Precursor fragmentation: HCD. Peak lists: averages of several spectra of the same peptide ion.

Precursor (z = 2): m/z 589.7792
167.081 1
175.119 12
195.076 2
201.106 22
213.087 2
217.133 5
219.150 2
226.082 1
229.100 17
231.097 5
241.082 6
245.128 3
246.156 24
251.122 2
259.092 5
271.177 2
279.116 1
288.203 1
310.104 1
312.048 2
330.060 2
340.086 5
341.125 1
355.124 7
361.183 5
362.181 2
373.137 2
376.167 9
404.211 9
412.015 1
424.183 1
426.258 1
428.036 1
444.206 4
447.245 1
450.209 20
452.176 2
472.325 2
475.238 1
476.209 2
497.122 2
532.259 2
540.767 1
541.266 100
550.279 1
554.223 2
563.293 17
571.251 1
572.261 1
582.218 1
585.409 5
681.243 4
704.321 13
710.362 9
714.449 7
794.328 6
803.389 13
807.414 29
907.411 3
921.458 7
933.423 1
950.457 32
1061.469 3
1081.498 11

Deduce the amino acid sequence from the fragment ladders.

The precursor ion (m/z 589.7792, charge 2+) has a neutral mass of 1177.544 Da.

y ladder (C-terminus first), start = water + proton (19.018):
y1 175.119: +156.101 = R
y2 246.156: +71.037 = A
y3 361.183: +115.027 = D
y4 476.209: +115.026 = D
y6 704.321: +228.112 = possibly D + L/I, or E + V, or M + P (order not shown)
y7 803.389: +99.068 = V
y8 950.457: +147.068 = F
y9 1081.498: +131.041 = M
Spacing between the final y ion and MH+: 97.05 = P

b series, read from the N-terminus, starting from a proton (1.007):
b2 229.100: +228.093 = possibly D + L/I, or E + V, or M + P, or N + N (order not shown)
b3 376.167: +147.067 = F
b4 475.238: +99.071 = V

What the steps support is PMFV<gap 228.112>DDAR; they leave the rest open.

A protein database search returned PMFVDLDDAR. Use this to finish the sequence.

The gap of 228.112 is DL, calculated 228.111.
Total: 1177.544 Da calculated, 1177.544 Da from the precursor.

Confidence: confident, 99%
Annotated peaks:
175.119 y1
246.156 y2
361.183 y3
476.209 y4
704.321 y6
803.389 y7
950.457 y8
1081.498 y9
229.100 b2
376.167 b3
475.238 b4
201.106 a2
447.245 a4
251.122 internal MF-CO
279.116 internal MF
362.181 y3 M+1